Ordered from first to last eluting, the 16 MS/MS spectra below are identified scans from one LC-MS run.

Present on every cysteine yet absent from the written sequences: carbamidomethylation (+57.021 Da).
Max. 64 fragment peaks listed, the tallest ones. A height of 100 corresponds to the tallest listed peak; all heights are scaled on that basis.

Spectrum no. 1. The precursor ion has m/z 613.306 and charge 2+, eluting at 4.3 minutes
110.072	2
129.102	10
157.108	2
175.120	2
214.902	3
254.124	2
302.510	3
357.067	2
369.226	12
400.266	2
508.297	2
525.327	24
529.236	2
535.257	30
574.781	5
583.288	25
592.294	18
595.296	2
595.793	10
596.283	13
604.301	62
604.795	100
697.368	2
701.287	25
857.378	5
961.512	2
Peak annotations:
mz,ion
175.12,y1
369.23,y3
525.33,y4
697.37,y6
529.24,b4
701.29,b6
857.38,b7
157.11,y1-H2O
508.30,y4-NH3
254.12,b2-NH3
604.30,precursor-H2O 2+
604.80,precursor-NH3 2+
Peptide candidates:
* NREEGDRPPR (fairly confident)
Explained intensity: 65%
Measured neutral mass: 1224.597 Da

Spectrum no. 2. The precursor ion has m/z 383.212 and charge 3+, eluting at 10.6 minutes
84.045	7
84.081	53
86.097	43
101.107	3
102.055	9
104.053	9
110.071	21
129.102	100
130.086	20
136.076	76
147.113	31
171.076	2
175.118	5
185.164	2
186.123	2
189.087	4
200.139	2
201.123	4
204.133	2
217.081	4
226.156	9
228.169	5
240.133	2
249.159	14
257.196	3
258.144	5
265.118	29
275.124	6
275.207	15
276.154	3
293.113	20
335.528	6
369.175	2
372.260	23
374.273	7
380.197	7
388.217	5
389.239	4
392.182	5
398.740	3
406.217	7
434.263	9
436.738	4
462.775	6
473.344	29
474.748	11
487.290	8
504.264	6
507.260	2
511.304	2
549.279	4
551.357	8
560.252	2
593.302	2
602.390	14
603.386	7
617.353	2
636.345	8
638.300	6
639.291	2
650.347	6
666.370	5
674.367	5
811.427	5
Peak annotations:
mz,ion
147.11,y1
276.15,y2
389.24,y3
504.26,y4
617.35,y5
674.37,y6
811.43,y7
406.22,y7 2+
474.75,y8 2+
200.14,b2
380.20,b7 2+
436.74,b8 2+
129.10,y1-H2O
130.09,y1-NH3
258.14,y2-H2O
84.05,Imm-E-H2O
84.08,Imm-K-NH3
86.10,Imm-L/I
101.11,Imm-K
102.06,Imm-E
110.07,Imm-H
Peptide candidates:
* AKHHGIDIEK (confident)
Explained intensity: 48%
Measured neutral mass: 1146.614 Da

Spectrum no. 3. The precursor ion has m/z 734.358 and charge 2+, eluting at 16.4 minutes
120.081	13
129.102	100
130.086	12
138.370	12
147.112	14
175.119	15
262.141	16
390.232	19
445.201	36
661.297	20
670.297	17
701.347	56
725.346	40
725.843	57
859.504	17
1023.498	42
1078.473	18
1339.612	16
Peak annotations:
mz,ion
147.11,y1
262.14,y2
390.23,y3
1023.50,y9
1339.61,y12
670.30,y12 2+
445.20,b4
1078.47,b10
661.30,b12 2+
129.10,y1-H2O
130.09,y1-NH3
725.35,precursor-H2O 2+
725.84,precursor-NH3 2+
120.08,Imm-F
Peptide candidates:
* KSNDGSLNFDKDK (fairly confident)
Explained intensity: 81%
Measured neutral mass: 1466.701 Da

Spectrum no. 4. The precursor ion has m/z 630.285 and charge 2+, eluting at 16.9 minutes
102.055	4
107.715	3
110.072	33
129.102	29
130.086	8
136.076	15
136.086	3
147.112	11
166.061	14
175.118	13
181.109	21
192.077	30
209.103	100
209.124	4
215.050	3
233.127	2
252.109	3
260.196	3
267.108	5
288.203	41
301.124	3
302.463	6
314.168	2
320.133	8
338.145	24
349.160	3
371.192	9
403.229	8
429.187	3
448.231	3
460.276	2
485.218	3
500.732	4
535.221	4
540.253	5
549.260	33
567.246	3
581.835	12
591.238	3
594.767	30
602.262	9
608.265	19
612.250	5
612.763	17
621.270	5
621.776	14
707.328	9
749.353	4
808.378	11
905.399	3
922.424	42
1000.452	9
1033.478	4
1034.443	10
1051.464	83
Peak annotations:
mz,ion
175.12,y1
288.20,y2
448.23,y3
608.27,y4
707.33,y5
808.38,y6
922.42,y7
1051.46,y8
594.77,y9 2+
209.10,b2
338.15,b3
591.24,y4-NH3
905.40,y7-NH3
1034.44,y8-NH3
320.13,b3-H2O
535.22,b5-H2O
181.11,a2
621.27,precursor-H2O 2+
621.78,precursor-NH3 2+
267.11,int. HE
102.06,Imm-E
110.07,Imm-H
Peptide candidates:
* AHENTVCCLR (confident)
Explained intensity: 64%
Measured neutral mass: 1258.555 Da

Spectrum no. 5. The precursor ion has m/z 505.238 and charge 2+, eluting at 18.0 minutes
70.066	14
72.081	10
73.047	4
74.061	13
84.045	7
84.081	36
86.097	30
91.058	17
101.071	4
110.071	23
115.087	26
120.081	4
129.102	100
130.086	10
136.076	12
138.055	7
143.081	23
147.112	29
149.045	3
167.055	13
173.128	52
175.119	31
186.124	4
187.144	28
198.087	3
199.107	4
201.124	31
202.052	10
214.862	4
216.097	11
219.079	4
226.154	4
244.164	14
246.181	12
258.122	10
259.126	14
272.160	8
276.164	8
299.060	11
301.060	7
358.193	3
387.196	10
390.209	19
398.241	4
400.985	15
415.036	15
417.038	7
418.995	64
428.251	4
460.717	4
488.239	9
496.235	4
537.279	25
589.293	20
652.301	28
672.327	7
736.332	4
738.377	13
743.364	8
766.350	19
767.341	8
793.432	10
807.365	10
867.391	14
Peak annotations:
mz,ion
175.12,y1
276.16,y2
390.21,y3
537.28,y4
652.30,y5
766.35,y6
867.39,y7
143.08,b2
460.72,y8-H2O 2+
115.09,a2
496.24,precursor-H2O 2+
74.06,Imm-T
120.08,Imm-F
Peptide candidates:
* AATNDFNTR (confident)
Explained intensity: 22%
Measured neutral mass: 1008.461 Da

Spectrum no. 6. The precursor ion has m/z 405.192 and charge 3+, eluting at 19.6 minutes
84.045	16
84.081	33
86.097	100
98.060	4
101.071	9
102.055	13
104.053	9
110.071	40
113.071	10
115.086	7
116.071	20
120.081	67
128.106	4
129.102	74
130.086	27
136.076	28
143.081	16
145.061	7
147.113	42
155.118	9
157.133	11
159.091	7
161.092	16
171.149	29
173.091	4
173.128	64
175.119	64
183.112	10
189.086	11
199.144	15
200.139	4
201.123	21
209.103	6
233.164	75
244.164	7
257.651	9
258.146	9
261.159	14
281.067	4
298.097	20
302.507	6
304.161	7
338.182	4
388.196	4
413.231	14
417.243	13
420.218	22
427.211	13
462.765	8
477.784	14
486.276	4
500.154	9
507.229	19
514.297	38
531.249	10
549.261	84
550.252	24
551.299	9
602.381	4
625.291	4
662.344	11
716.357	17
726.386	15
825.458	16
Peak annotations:
mz,ion
175.12,y1
304.16,y2
417.24,y3
514.30,y4
257.65,y4 2+
716.36,y6
427.21,y7 2+
507.23,y8 2+
201.12,b2
183.11,b2-H2O
173.13,a2
500.15,int. CHSD
84.05,Imm-E-H2O
86.10,Imm-L/I
102.06,Imm-E
110.07,Imm-H
Peptide candidates:
* TVCHSDPLER (confident)
Explained intensity: 35%
Measured neutral mass: 1212.554 Da

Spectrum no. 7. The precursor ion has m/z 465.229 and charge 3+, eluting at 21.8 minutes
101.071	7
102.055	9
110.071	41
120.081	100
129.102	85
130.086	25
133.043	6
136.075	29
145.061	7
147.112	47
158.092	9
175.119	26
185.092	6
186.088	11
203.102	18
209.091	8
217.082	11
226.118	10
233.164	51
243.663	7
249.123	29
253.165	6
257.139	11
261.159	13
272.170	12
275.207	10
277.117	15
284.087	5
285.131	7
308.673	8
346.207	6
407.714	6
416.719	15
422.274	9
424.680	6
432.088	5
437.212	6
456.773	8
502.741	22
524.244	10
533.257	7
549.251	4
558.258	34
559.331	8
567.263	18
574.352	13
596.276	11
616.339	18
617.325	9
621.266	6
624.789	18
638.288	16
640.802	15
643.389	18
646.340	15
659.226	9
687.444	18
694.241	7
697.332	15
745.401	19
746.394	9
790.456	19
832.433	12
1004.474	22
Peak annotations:
mz,ion
147.11,y1
275.21,y2
422.27,y3
559.33,y4
745.40,y6
832.43,y7
416.72,y7 2+
1004.47,y9
502.74,y9 2+
567.26,y10 2+
640.80,y11 2+
261.16,b2
129.10,y1-H2O
130.09,y1-NH3
407.71,y7-H2O 2+
558.26,y10-H2O 2+
233.16,a2
145.06,int. SG
249.12,int. FE-CO
257.14,int. HF-CO
277.12,int. FE
285.13,int. HF
102.06,Imm-E
110.07,Imm-H
120.08,Imm-F
Peptide candidates:
* IFEGDSGEHFKK (confident)
Explained intensity: 59%
Measured neutral mass: 1392.665 Da

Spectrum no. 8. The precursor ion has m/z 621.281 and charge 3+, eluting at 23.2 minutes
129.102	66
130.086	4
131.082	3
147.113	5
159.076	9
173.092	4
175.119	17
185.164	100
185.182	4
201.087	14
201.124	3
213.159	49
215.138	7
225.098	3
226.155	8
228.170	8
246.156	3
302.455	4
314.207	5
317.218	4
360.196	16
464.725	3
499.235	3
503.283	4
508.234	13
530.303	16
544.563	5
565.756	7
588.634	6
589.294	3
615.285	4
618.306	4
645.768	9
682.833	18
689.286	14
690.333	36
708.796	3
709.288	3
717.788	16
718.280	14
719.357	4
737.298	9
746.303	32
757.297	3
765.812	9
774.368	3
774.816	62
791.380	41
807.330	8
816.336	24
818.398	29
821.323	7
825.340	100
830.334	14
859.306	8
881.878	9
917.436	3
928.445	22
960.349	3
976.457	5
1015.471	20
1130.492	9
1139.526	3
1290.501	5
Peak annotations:
mz,ion
175.12,y1
246.16,y2
360.20,y3
530.30,y5
690.33,y6
791.38,y7
928.45,y8
464.73,y8 2+
1015.47,y9
508.23,y9 2+
1130.49,y10
565.76,y10 2+
645.77,y11 2+
689.29,y12 2+
717.79,y13 2+
746.30,y14 2+
774.82,y15 2+
825.34,y16 2+
881.88,y17 2+
213.16,b2
314.21,b3
774.37,y7-NH3
499.24,y9-H2O 2+
708.80,y13-H2O 2+
709.29,y13-NH3 2+
737.30,y14-H2O 2+
765.81,y15-H2O 2+
816.34,y16-H2O 2+
185.16,a2
615.29,precursor-H2O 3+
131.08,int. TG-CO
159.08,int. TG
215.14,int. LT
225.10,int. SH
Peptide candidates:
* VLTGGGSCDSHTCGINAR (confident)
Explained intensity: 72%
Measured neutral mass: 1860.821 Da

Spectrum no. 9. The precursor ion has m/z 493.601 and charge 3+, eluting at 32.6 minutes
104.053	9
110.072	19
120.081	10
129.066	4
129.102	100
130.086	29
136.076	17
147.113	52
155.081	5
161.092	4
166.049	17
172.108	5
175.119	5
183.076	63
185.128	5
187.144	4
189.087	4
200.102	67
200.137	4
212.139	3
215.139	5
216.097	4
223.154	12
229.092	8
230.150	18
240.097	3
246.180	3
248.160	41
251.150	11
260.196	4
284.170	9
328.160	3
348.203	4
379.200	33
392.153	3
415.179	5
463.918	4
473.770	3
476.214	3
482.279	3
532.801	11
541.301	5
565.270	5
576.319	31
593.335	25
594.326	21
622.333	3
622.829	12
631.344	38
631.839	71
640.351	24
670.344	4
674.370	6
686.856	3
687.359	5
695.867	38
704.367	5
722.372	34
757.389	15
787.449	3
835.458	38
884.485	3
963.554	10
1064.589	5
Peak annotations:
mz,ion
147.11,y1
248.16,y2
379.20,y3
593.34,y5
722.37,y6
835.46,y7
963.55,y8
482.28,y8 2+
1064.59,y9
532.80,y9 2+
576.32,y10 2+
640.35,y11 2+
200.10,b2
328.16,b3
129.10,y1-H2O
130.09,y1-NH3
230.15,y2-H2O
473.77,y8-NH3 2+
631.34,y11-H2O 2+
631.84,y11-NH3 2+
695.87,y12-NH3 2+
183.08,b2-NH3
172.11,a2
161.09,int. ST-CO
187.14,int. TI-CO
189.09,int. ST
215.14,int. TI
216.10,int. QS
104.05,Imm-M
Peptide candidates:
* AQQSTKLETIMTK (confident)
Explained intensity: 75%
Measured neutral mass: 1477.781 Da

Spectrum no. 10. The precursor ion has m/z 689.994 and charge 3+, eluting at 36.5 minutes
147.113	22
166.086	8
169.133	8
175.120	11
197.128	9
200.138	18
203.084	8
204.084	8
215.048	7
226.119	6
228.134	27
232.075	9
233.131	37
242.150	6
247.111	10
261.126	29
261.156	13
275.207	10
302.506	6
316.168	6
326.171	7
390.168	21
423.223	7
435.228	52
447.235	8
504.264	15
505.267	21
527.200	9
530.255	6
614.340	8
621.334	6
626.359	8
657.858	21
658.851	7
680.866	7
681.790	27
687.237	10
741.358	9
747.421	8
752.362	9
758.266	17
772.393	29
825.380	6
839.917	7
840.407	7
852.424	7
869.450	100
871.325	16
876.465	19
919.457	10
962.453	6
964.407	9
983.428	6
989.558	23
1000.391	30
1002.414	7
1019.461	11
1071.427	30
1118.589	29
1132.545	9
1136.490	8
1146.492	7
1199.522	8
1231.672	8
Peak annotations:
mz,ion
147.11,y1
261.16,y2
447.24,y3
772.39,y6
869.45,y7
435.23,y7 2+
839.92,y14 2+
232.08,b2
527.20,b5
687.24,b6
758.27,b7
1000.39,b9
1071.43,b10
1199.52,b11
852.42,y7-NH3
326.17,int. PVE
423.22,int. PPVE
Peptide candidates:
* ACSAHCAIEAKPPVEWNK (confident)
Explained intensity: 39%
Measured neutral mass: 2066.960 Da
Probably co-isolated: M(ox)LELEEETIKK/2 at m/z 689.86, with b2 261.13, y2 275.21, b3 390.17, y6 747.42, y7 876.47, y9 1118.59, y10 1231.67

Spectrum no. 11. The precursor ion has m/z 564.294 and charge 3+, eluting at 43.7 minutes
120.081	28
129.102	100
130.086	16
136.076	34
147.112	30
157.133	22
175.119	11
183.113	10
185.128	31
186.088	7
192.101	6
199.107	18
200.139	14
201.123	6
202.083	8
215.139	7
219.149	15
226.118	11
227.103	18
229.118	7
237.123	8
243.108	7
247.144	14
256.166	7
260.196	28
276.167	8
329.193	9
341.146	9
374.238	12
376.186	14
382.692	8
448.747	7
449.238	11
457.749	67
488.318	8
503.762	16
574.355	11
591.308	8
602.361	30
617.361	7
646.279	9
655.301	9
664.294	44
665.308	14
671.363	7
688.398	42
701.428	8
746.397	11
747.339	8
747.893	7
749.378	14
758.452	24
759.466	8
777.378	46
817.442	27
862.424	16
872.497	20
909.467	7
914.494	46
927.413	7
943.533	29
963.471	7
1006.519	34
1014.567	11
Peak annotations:
mz,ion
147.11,y1
260.20,y2
374.24,y3
574.36,y5
688.40,y6
817.44,y7
914.49,y8
457.75,y8 2+
664.29,b6
777.38,b7
129.10,y1-H2O
130.09,y1-NH3
448.75,y8-H2O 2+
449.24,y8-NH3 2+
646.28,b6-H2O
749.38,a7
341.15,int. PEN
655.30,int. PENSIN
136.08,Imm-Y
Peptide candidates:
* KYGEEGLPENSINIK (confident)
Explained intensity: 49%
Measured neutral mass: 1689.860 Da

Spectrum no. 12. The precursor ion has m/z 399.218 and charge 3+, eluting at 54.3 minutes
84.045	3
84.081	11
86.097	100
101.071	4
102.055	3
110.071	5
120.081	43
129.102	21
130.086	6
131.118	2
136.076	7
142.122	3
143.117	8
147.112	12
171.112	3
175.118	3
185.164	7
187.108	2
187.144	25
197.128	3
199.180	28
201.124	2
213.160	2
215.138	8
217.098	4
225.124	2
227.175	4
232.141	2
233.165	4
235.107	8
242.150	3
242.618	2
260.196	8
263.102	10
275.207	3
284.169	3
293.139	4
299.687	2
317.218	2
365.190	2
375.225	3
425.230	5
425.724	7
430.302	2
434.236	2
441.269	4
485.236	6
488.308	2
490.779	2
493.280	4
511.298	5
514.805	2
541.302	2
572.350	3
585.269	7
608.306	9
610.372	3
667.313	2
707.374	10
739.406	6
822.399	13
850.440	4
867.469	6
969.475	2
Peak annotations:
mz,ion
147.11,y1
275.21,y2
493.28,y4
608.31,y5
707.37,y6
822.40,y7
969.48,y8
485.24,y8 2+
227.18,b2
129.10,y1-H2O
130.09,y1-NH3
199.18,a2
235.11,int. FD-CO
263.10,int. FD
84.08,Imm-K-NH3
86.10,Imm-L/I
120.08,Imm-F
Peptide candidates:
* LIFDVDSMKK (confident)
Explained intensity: 60%
Measured neutral mass: 1194.632 Da

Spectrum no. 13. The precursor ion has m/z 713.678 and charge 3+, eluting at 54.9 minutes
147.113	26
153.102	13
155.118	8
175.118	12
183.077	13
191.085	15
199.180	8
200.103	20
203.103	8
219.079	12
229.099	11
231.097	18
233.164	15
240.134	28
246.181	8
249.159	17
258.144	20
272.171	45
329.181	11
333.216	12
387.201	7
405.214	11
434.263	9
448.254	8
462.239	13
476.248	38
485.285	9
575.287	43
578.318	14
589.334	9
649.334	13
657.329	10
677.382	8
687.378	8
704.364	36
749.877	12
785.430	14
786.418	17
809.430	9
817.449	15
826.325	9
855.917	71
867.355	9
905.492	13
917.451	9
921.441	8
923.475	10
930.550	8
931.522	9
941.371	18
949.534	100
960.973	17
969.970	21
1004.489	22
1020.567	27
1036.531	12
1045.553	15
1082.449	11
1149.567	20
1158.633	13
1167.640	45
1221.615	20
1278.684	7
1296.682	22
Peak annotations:
mz,ion
147.11,y1
246.18,y2
333.22,y3
589.33,y6
704.36,y7
817.45,y8
1045.55,y10
1158.63,y11
687.38,y13 2+
809.43,y15 2+
917.45,y17 2+
960.97,y18 2+
1004.49,y19 2+
219.08,b2
191.09,a2
Peptide candidates:
* MSSSEEDSKIDLLDNAASVK (confident)
Explained intensity: 20%
Measured neutral mass: 2138.012 Da

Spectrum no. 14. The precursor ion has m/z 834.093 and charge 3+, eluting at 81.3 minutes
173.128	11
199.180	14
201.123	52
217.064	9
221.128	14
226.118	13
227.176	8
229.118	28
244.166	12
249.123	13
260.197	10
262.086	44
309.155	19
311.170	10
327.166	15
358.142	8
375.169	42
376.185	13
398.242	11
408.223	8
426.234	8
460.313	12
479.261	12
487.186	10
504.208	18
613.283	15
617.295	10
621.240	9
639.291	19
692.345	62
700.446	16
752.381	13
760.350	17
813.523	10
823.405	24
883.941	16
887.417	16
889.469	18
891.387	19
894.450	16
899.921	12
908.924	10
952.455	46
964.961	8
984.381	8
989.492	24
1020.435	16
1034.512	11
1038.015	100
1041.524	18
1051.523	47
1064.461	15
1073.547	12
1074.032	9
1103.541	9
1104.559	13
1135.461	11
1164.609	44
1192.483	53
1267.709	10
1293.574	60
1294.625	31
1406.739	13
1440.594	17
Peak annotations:
mz,ion
260.20,y2
460.31,y4
894.45,y8
1041.52,y9
883.94,y16 2+
989.49,y18 2+
1038.02,y19 2+
201.12,b2
426.23,b5
408.22,b5-H2O
823.41,b17-H2O 2+
173.13,a2
398.24,a5
226.12,int. GPA
309.16,int. PPN
311.17,int. NPV
327.17,int. TGPA
Peptide candidates:
* VTGPAPPNPVTSFGHFGFDDSLIK (fairly confident)
Explained intensity: 28%
Measured neutral mass: 2499.257 Da

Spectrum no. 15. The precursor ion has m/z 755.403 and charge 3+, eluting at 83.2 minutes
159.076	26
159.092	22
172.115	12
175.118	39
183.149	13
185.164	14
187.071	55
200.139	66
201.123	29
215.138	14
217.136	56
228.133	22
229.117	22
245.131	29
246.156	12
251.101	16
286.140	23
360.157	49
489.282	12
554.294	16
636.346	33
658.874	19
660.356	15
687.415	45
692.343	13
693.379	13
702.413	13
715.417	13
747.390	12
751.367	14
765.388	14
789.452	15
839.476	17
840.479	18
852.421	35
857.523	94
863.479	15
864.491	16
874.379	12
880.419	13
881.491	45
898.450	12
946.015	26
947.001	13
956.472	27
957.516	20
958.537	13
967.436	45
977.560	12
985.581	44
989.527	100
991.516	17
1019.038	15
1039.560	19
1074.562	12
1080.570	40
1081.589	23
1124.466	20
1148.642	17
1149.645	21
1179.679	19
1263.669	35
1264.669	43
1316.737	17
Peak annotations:
mz,ion
175.12,y1
489.28,y4
636.35,y5
765.39,y6
852.42,y7
967.44,y8
1019.04,y18 2+
228.13,b2
747.39,y6-H2O
200.14,a2
Peptide candidates:
* NIPIKLGDFSVIDSEFSNIR (fairly confident)
Explained intensity: 18%
Measured neutral mass: 2263.187 Da
Probably co-isolated: DAVSEGQFLHVLQHELTAIR/3 at m/z 755.07, with b2 187.07, b3 286.14, y6 702.41, y7 839.48, y10 1179.68, y11 1316.74

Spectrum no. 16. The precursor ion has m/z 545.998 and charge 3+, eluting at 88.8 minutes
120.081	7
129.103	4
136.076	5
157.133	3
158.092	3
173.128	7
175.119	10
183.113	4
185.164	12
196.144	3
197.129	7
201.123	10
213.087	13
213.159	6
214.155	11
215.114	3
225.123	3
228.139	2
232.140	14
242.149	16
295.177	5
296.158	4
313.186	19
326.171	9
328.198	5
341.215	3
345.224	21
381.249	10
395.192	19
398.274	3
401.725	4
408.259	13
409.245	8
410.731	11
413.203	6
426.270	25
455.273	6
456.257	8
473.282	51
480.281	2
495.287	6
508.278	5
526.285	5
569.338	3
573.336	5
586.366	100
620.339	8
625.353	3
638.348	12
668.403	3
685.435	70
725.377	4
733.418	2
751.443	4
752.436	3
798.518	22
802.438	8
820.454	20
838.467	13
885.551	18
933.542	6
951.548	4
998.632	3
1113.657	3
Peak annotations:
mz,ion
175.12,y1
232.14,y2
345.22,y3
473.28,y4
586.37,y5
685.44,y6
798.52,y7
885.55,y8
998.63,y9
1113.66,y10
242.15,b2
313.19,b3
426.27,b4
638.35,b6
838.47,b8
951.55,b9
158.09,y1-NH3
215.11,y2-NH3
328.20,y3-NH3
455.27,y4-H2O
456.26,y4-NH3
569.34,y5-NH3
668.40,y6-NH3
225.12,b2-NH3
295.18,b3-H2O
296.16,b3-NH3
408.26,b4-H2O
409.25,b4-NH3
620.34,b6-H2O
733.42,b7-H2O
820.45,b8-H2O
933.54,b9-H2O
214.16,a2
398.27,a4
173.13,int. LS-CO
183.11,int. LS-H2O
185.16,int. LV-CO
201.12,int. LS
213.09,int. PD
213.16,int. LV
326.17,int. IPD
341.22,int. VLQ
413.20,int. PDLS
526.29,int. PDLSL
625.35,int. PDLSLV
Peptide candidates:
* QIAIPDLSLVLQLGR (confident)
Explained intensity: 84%
Measured neutral mass: 1634.972 Da

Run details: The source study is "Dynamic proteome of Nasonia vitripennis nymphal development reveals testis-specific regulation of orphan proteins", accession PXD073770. The biological material was derived from Nasonia vitripennis. Proteolytic enzyme: trypsin. MS used: Q Exactive HF.